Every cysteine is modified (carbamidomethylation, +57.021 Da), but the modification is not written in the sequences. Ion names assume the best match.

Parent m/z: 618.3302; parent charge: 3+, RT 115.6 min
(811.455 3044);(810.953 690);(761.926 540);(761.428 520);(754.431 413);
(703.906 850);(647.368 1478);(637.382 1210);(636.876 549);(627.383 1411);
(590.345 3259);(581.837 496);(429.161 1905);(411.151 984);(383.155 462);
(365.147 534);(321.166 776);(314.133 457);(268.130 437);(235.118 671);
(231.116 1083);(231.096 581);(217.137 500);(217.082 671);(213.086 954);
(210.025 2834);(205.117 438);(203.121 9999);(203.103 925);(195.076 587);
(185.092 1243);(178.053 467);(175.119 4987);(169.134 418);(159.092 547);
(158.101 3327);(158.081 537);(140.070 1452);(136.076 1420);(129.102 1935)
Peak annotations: 175.12 y1, 203.10 a2, 213.09 b2-H2O, 231.10 b2, 314.13 b3-H2O, 429.16 b4-H2O, 581.84 y10-NH3^2, 590.35 y10^2, 647.37 y11^2, 703.91 y12^2, 761.43 y13^2, 761.93 y13^2 iso1
Sequence: ETTDLNPPERVAELLR
Probability correct: 90%
Close rivals: n/a
Modifications: none; Formula: C79H133N23O28; Mass error: -0.1 ppm; Explained intensity: 30%; Bonds covered: 6 of 15; Taxon: Leishmania tarentolae; Stretches of unproven order: E1-T2, P7-L15

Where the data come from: Organisms in this study: Leishmania tarentolae and Trypanosoma cruzi cruzi. The digesting enzyme was trypsin. Fragmentation was carried out by HCD, with Q Exactive as the instrument.